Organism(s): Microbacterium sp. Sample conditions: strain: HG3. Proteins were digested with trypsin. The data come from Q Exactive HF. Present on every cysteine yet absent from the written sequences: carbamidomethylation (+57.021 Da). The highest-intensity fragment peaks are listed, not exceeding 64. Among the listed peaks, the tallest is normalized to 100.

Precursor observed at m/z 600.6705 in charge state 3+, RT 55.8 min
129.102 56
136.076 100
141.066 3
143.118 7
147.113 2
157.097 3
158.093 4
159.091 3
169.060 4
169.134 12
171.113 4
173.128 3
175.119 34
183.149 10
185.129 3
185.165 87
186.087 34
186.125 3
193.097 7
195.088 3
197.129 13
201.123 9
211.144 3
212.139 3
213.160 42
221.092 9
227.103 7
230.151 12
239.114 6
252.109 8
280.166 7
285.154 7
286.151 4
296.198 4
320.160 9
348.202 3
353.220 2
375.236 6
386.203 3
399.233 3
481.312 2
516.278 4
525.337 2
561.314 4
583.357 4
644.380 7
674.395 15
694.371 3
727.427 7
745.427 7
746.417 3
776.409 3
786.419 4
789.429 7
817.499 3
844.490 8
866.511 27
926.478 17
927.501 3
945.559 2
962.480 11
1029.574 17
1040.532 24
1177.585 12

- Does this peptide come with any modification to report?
  Modifications to report: none.

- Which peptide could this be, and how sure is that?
  IVLSPIHNHDLWTVR, 99%

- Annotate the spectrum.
  185.165 a2, 213.160 b2, 175.119 y1, 1040.532 y8, 926.478 y7, 674.395 y5, 1177.585 y9, 789.429 y6, 375.236 y3, 158.093 y1-NH3, 561.314 y4, 348.202 PIH internal, 694.371 y11++, 159.091 immonium W, 386.203 y6-H2O++

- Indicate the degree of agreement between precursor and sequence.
  Theory gives m/z 600.6687; the error is then +3.0 ppm.

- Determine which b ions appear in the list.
  b2.